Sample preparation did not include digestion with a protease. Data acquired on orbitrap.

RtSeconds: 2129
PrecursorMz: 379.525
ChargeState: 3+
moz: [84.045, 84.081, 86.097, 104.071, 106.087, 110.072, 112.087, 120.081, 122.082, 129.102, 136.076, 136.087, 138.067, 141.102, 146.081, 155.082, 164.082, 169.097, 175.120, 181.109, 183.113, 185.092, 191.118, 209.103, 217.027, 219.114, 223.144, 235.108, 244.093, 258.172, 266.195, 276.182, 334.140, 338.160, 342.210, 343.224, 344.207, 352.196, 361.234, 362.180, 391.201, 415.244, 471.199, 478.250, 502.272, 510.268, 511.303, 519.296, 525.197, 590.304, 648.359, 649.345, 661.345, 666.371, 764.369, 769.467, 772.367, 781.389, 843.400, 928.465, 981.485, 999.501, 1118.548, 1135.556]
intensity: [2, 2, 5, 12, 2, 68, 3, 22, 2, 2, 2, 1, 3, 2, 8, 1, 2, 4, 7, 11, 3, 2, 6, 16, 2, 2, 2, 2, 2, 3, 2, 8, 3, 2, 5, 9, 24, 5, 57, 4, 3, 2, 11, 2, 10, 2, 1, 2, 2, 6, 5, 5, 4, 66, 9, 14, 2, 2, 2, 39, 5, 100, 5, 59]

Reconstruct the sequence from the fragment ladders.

Neutral mass 1135.553 Da (precursor m/z 379.525, 3+).

Reading the y ions from the C-terminus, with water plus a proton (19.018) as the start:
y1 175.120: +156.102 = R
y 519.296: +344.176 = an unread stretch
y 666.371: +147.075 = F
y 781.389: +115.018 = D
y 928.465: +147.076 = F
y 999.501: +71.036 = A
Interval from the last y ion to the full peptide (MH+): 137.06 = H

With a proton (1.007) as the starting point, the b ladder from the N-terminus reads:
b2 209.103: +208.096 = possibly A + H (order not shown)
b4 471.199: +262.096 = possibly D + F, or M + M (order not shown)

These steps get as far as HAFDF(344.176 Da)R, leaving the gaps open.

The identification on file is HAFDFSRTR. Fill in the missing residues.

SRT weighs 344.181, for the gap of 344.176.
Its calculated mass is 1135.552 Da, and the precursor gives 1135.553.

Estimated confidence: very high
What each peak is: y(1) (175.120), y(4) (519.296), y(5) (666.371), y(6) (781.389), y(6)^2 (391.201), y(7) (928.465), y(8) (999.501), b(2) (209.103), b(4) (471.199), y(3)-NH3 (415.244), y(4)-NH3 (502.272), y(5)-H2O (648.359), y(5)-NH3 (649.345), y(6)-NH3 (764.369), y(8)-H2O (981.485), b(3)-H2O (338.160), a(2) (181.109), internal AF-CO (191.118), internal AF (219.114), internal FS (235.108), internal AFD (334.140), imm H (110.072), imm R-NH3 (112.087), imm F (120.081)